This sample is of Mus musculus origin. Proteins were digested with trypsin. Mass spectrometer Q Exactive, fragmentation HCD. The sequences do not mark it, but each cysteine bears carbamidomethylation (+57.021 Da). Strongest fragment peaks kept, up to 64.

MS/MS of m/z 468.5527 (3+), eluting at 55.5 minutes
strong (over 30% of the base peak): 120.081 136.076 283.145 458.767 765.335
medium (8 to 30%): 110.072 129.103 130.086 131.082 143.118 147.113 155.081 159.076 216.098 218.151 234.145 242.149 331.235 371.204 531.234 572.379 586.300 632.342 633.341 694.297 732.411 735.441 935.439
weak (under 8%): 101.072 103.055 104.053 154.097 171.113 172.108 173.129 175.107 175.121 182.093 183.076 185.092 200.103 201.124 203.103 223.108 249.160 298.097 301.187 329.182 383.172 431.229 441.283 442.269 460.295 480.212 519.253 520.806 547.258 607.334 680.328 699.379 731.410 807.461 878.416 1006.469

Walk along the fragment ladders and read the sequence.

With a charge of 3+, the precursor at m/z 468.5527 amounts to 1402.636 Da as a neutral molecule.

y series | from C-terminus | start H2O + H+ (19.018):
y1 147.113: +128.095 = K
y2 234.145: +87.032 = S
y3 371.204: +137.059 = H
y4 531.234: +160.030 = C(+57.02)
y5 694.297: +163.063 = Y
y6 765.335: +71.038 = A
y7 878.416: +113.081 = L/I
y8 935.439: +57.023 = G
y9 1006.469: +71.030 = A
Last y ion to whole peptide (MH+): 397.17 = residues not identified by this step

That gives [gap 397.17]AGLAYCHSK; these steps do not settle the rest. L stands for leucine or isoleucine, which have the same mass.

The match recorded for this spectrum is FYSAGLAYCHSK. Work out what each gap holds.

The gap of 397.17 is FYS, calculated 397.164.
The peptide's calculated mass is 1402.634 Da.

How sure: 99%
Ions assigned: imm(H) = 110.072; imm(F) = 120.081; y1-H2O = 129.103; y1-NH3 = 130.086; SA-CO internal = 131.082; imm(Y) = 136.076; GL-CO internal = 143.118; y1 = 147.113; SA internal = 159.076; GL internal = 171.113; SAG internal = 216.098; y2 = 234.145; AGL internal = 242.149; a2 = 283.145; CH internal = 298.097; SAGL internal = 329.182; y3 = 371.204; y6^2 = 383.172; y4 = 531.234; y10^2 = 547.258; y5 = 694.297; y6 = 765.335; y7 = 878.416; y8 = 935.439; y9 = 1006.469